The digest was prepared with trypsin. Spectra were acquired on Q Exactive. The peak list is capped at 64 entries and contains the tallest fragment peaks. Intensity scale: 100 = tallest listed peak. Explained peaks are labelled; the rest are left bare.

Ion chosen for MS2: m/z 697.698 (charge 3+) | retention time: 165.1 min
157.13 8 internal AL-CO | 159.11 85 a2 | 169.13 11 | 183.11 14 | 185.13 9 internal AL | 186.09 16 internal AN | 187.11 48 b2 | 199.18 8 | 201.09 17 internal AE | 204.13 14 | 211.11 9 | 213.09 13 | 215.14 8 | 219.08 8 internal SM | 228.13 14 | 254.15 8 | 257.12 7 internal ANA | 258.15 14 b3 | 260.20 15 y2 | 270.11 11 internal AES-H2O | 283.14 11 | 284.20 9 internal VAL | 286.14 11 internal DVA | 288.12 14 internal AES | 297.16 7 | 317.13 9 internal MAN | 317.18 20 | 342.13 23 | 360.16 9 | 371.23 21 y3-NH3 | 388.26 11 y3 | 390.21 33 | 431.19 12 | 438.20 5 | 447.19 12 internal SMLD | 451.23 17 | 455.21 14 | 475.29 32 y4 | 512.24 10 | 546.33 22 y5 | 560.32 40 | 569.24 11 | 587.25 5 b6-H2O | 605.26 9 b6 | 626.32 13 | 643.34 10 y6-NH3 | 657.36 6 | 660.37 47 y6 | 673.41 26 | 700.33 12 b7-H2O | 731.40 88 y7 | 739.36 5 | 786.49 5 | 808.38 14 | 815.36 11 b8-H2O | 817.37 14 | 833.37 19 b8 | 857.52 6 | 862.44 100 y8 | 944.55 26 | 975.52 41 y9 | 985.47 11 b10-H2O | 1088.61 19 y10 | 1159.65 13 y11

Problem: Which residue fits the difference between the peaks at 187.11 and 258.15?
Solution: They sit 71.04 apart, and that matches alanine (A) (residue mass 71.04).

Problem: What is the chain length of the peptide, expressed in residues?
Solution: The peptide has 20 residues.

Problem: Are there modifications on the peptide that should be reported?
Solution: No, nothing to report.

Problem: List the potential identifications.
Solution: SVAESMLDVALLMANASQLK, confident, 99%

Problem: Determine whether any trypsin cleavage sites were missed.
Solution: No site was missed.

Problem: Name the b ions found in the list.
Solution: b2, b3, b6 and b8.

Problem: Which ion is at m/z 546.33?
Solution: Peak at m/z 546.33, assigned y5: the last 5 residues (ASQLK), charge 1+.